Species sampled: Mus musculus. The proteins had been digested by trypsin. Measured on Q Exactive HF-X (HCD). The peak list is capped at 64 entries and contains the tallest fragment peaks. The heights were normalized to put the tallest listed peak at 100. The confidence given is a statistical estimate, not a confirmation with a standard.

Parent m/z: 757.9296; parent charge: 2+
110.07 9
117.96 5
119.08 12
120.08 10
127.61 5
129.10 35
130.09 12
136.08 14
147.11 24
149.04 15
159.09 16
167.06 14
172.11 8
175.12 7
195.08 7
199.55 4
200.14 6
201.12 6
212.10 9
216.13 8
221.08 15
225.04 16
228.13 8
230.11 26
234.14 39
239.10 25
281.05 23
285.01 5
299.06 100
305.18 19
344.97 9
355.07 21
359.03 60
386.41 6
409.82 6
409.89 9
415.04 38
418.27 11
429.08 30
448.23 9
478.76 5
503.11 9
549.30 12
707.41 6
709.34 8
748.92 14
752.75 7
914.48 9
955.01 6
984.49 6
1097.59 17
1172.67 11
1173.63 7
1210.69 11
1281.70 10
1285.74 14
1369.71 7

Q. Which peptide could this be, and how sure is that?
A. {"TQLDEARGLLLASK": "secure, 99%"}

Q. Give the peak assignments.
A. y1-H2O at 129.10, y1-NH3 at 130.09, y1 at 147.11, b2-H2O at 212.10, y2-H2O at 216.13, b2 at 230.11, y2 at 234.14, y3 at 305.18, y4 at 418.27, b10^2 at 549.30, y13^2 at 707.41, p-H2O^2 at 748.92, b9 at 984.49, b10 at 1097.59, y11 at 1172.67, b11 at 1210.69, b12 at 1281.70, y12 at 1285.74

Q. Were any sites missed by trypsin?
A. Missed after R7; count 1.

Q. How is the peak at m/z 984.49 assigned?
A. The m/z 984.49 peak is b9, meaning the first 9 residues (TQLDEARGL), charge 1+.